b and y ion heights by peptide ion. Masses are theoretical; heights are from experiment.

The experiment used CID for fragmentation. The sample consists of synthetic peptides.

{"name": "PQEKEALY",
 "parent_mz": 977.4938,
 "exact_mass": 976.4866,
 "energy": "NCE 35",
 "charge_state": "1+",
 "msms": [[355.161, 70, "b3"], [483.256, 110, "b4"], [612.299, 80, "b5"], [623.340, 40, "y5"], [683.336, 200, "b6"], [752.383, 50, "y6"], [796.420, 1000, "b7"]]}

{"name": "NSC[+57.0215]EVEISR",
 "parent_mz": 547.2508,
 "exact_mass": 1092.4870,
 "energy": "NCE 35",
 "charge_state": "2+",
 "msms": [[175.119, 50, "y1"], [202.082, 200, "b2"], [252.642, 20, "y4++"], [262.151, 560, "y2"], [362.113, 250, "b3"], [375.235, 450, "y3"], [446.713, 740, "y7++"], [490.229, 340, "y8++"], [491.155, 380, "b4"], [504.278, 980, "y4"], [590.224, 300, "b5"], [603.346, 690, "y5"], [719.266, 210, "b6"], [732.389, 720, "y6"], [832.351, 280, "b7"], [892.419, 1000, "y7"], [919.383, 90, "b8"], [979.451, 30, "y8"]]}

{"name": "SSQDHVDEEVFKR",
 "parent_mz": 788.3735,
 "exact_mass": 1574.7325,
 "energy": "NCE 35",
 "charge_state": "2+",
 "msms": [[303.214, 40, "y2"], [418.157, 50, "b4"], [450.282, 150, "y3"], [511.269, 20, "y8++"], [549.351, 230, "y4"], [555.216, 240, "b5"], [579.799, 840, "y9++"], [637.270, 190, "b11++"], [654.284, 360, "b6"], [678.393, 240, "y5"], [701.318, 90, "b12++"], [744.857, 70, "y12++"], [769.311, 390, "b7"], [807.436, 600, "y6"], [898.354, 130, "b8"], [922.463, 1000, "y7"], [1021.531, 570, "y8"], [1027.396, 170, "b9"], [1126.465, 170, "b10"], [1158.590, 290, "y9"], [1273.533, 210, "b11"], [1401.676, 140, "y11"]]}

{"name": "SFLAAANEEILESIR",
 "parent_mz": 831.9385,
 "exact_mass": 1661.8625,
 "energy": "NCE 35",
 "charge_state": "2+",
 "msms": [[235.108, 10, "b2"], [288.203, 80, "y2"], [348.192, 180, "b3"], [375.235, 680, "y3"], [419.229, 150, "b4"], [490.266, 220, "b5"], [504.278, 1000, "y4"], [561.303, 240, "b6"], [587.309, 30, "y10++"], [617.362, 960, "y5"], [622.828, 20, "y11++"], [658.346, 250, "y12++"], [675.346, 70, "b7"], [714.888, 480, "y13++"], [730.446, 380, "y6"], [788.422, 70, "y14++"], [804.389, 230, "b8"], [859.488, 540, "y7"], [933.431, 160, "b9"], [988.531, 400, "y8"], [1046.515, 420, "b10"], [1102.574, 990, "y9"], [1159.599, 480, "b11"], [1173.611, 980, "y10"], [1244.648, 680, "y11"], [1288.642, 540, "b12"], [1315.685, 360, "y12"], [1375.674, 110, "b13"], [1428.769, 30, "y13"], [1488.758, 50, "b14"]]}

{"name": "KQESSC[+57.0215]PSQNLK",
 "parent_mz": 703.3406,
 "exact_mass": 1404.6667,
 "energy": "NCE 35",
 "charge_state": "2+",
 "msms": [[257.161, 50, "b2"], [260.197, 30, "y2"], [374.240, 60, "y3"], [386.203, 30, "b3"], [423.711, 10, "y7++"], [473.235, 60, "b4"], [502.298, 20, "y4"], [510.743, 30, "y9++"], [560.267, 90, "b5"], [573.746, 30, "b10++"], [575.264, 20, "y10++"], [589.330, 30, "y5"], [630.288, 580, "b11++"], [639.293, 250, "y11++"], [686.383, 1000, "y6"], [720.298, 180, "b6"], [817.351, 20, "b7"], [846.414, 190, "y7"], [904.383, 50, "b8"], [933.446, 190, "y8"], [1020.478, 380, "y9"], [1032.442, 90, "b9"], [1146.484, 80, "b10"], [1149.521, 470, "y10"], [1259.568, 150, "b11"], [1277.579, 280, "y11"]]}

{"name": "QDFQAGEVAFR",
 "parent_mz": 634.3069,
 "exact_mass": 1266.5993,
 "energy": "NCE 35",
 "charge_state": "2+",
 "msms": [[244.093, 100, "b2"], [322.187, 250, "y2"], [375.201, 50, "y7++"], [391.161, 190, "b3"], [393.224, 490, "y3"], [439.230, 50, "y8++"], [492.293, 550, "y4"], [512.764, 120, "y9++"], [519.220, 130, "b4"], [570.278, 120, "y10++"], [590.257, 230, "b5"], [621.336, 170, "y5"], [647.278, 20, "b6"], [678.357, 1000, "y6"], [749.394, 720, "y7"], [776.321, 80, "b7"], [875.389, 100, "b8"], [877.453, 220, "y8"], [946.427, 60, "b9"], [1024.521, 260, "y9"], [1093.495, 70, "b10"], [1139.548, 50, "y10"]]}

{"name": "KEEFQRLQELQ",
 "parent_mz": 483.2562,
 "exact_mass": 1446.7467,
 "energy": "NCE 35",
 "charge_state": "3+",
 "msms": [[147.076, 20, "y1"], [409.711, 20, "b6++"], [466.253, 80, "b7++"], [530.283, 130, "b8++"], [531.291, 130, "y8++"], [594.804, 330, "b9++"], [595.812, 360, "y9++"], [651.346, 1000, "b10++"], [660.333, 10, "y10++"]]}

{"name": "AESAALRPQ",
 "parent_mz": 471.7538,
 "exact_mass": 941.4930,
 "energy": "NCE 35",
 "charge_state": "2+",
 "msms": [[147.076, 30, "y1"], [201.087, 320, "b2"], [244.129, 850, "y2"], [288.119, 110, "b3"], [292.679, 10, "y5++"], [328.198, 20, "y6++"], [350.193, 50, "b7++"], [359.156, 140, "b4"], [371.714, 170, "y7++"], [398.719, 70, "b8++"], [400.230, 640, "y3"], [430.193, 370, "b5"], [436.235, 50, "y8++"], [513.314, 630, "y4"], [543.277, 420, "b6"], [584.352, 450, "y5"], [655.389, 190, "y6"], [699.378, 1000, "b7"], [742.421, 740, "y7"], [796.431, 20, "b8"]]}

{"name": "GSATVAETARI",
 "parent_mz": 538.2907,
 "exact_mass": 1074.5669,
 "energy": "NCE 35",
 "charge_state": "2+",
 "msms": [[216.098, 30, "b3"], [288.203, 70, "y2"], [295.169, 20, "y5++"], [317.146, 30, "b4"], [359.240, 100, "y3"], [380.222, 70, "y7++"], [416.214, 160, "b5"], [430.745, 20, "y8++"], [460.288, 160, "y4"], [466.264, 40, "y9++"], [472.743, 1000, "b10++"], [487.251, 90, "b6"], [509.780, 130, "y10++"], [589.330, 230, "y5"], [616.294, 80, "b7"], [660.367, 520, "y6"], [717.341, 60, "b8"], [759.436, 60, "y7"], [788.378, 50, "b9"], [860.484, 30, "y8"], [944.480, 120, "b10"]]}

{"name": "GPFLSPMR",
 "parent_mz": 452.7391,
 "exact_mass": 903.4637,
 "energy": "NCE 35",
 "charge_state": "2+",
 "msms": [[155.081, 60, "b2"], [175.119, 50, "y1"], [245.626, 50, "y4++"], [302.150, 250, "b3"], [306.159, 20, "y2"], [375.702, 100, "y6++"], [403.212, 450, "y3"], [415.234, 440, "b4"], [424.228, 800, "y7++"], [490.244, 1000, "y4"], [502.266, 210, "b5"], [599.319, 20, "b6"], [603.328, 450, "y5"], [730.359, 30, "b7"], [750.397, 210, "y6"]]}

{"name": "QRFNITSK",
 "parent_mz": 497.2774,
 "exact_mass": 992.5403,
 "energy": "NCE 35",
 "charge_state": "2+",
 "msms": [[147.113, 133, "y1"], [234.145, 600, "y2"], [285.167, 133, "b2"], [335.193, 600, "y3"], [380.709, 267, "b6++"], [424.225, 400, "b7++"], [432.235, 467, "b3"], [433.248, 333, "y7++"], [448.277, 533, "y4"], [546.278, 200, "b4"], [562.320, 67, "y5"], [659.362, 800, "b5"], [709.388, 400, "y6"], [760.410, 1000, "b6"], [847.442, 933, "b7"], [865.489, 267, "y7"]]}

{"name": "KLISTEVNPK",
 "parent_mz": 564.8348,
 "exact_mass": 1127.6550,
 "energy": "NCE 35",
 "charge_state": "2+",
 "msms": [[242.186, 103, "b2"], [244.166, 172, "y2"], [355.270, 155, "b3"], [358.208, 69, "y3"], [442.302, 69, "b4"], [443.256, 34, "b8++"], [457.277, 190, "y4"], [491.782, 52, "b9++"], [500.787, 69, "y9++"], [543.350, 86, "b5"], [586.320, 86, "y5"], [672.393, 121, "b6"], [687.367, 190, "y6"], [771.461, 86, "b7"], [774.399, 741, "y7"], [885.504, 207, "b8"], [887.483, 1000, "y8"], [1000.567, 638, "y9"]]}

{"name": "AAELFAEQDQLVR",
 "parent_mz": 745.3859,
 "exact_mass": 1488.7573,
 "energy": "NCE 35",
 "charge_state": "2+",
 "msms": [[272.124, 70, "b3"], [274.187, 180, "y2"], [385.208, 130, "b4"], [387.271, 230, "y3"], [444.233, 20, "y7++"], [515.330, 220, "y4"], [532.277, 290, "b5"], [553.285, 30, "y9++"], [603.314, 320, "b6"], [609.828, 180, "y10++"], [630.357, 420, "y5"], [674.349, 80, "y11++"], [709.867, 20, "y12++"], [732.356, 180, "b7"], [758.416, 390, "y6"], [860.415, 240, "b8"], [887.458, 700, "y7"], [958.495, 1000, "y8"], [975.442, 130, "b9"], [1103.500, 220, "b10"], [1105.564, 560, "y9"], [1216.584, 330, "b11"], [1218.648, 100, "y10"], [1315.653, 440, "b12"]]}